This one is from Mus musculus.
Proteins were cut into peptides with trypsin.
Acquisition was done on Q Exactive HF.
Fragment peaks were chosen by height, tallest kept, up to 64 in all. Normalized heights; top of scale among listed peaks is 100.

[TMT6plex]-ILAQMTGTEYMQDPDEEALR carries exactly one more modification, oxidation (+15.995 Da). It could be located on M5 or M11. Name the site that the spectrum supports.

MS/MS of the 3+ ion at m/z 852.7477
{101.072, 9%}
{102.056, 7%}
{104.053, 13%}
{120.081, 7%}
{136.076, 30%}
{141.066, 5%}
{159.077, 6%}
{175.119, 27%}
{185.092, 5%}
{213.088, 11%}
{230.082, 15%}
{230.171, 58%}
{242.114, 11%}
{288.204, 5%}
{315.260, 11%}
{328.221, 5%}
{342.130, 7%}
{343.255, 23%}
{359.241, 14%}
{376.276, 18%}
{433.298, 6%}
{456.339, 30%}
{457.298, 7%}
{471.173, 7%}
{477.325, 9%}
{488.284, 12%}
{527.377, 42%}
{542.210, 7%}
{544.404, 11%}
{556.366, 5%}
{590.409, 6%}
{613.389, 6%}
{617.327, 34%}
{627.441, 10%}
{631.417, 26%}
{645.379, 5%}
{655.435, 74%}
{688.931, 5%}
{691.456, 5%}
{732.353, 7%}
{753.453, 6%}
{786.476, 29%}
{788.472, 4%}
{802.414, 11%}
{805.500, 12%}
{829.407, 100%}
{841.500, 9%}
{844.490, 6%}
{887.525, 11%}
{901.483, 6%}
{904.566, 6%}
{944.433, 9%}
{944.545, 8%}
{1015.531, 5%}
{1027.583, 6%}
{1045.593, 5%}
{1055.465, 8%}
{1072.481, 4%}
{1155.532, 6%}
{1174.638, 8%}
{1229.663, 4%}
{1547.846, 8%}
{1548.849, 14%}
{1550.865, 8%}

Evidence: b5 at 786.476, b6 at 887.525 and b7 at 944.545. Fits M11. Does not fit M5. It is on M11, making the peptide [TMT6plex]-ILAQMTGTEYM[Oxidation]QDPDEEALR.

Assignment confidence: almost certain, 99%
Explained peaks:
* 101.072 = immonium Q
* 102.056 = immonium E
* 104.053 = immonium M
* 136.076 = immonium Y
* 141.066 = int. TG-H2O
* 159.077 = int. TG
* 175.119 = y1
* 185.092 = int. DP-CO
* 213.088 = int. DP
* 230.171 = tag ion
* 288.204 = y2
* 315.260 = a1
* 342.130 = int. PDE
* 343.255 = b1
* 359.241 = y3
* 456.339 = b2
* 471.173 = int. PDEE
* 488.284 = y4
* 527.377 = b3
* 542.210 = int. PDEEA
* 617.327 = y5
* 627.441 = a4
* 655.435 = b4
* 732.353 = y6
* 786.476 = b5
* 829.407 = y7
* 887.525 = b6
* 944.433 = y8
* 944.545 = b7
* 1027.583 = b8-H2O
* 1045.593 = b8
* 1055.465 = y9-NH3
* 1155.532 = y10-CH4SO
* 1174.638 = b9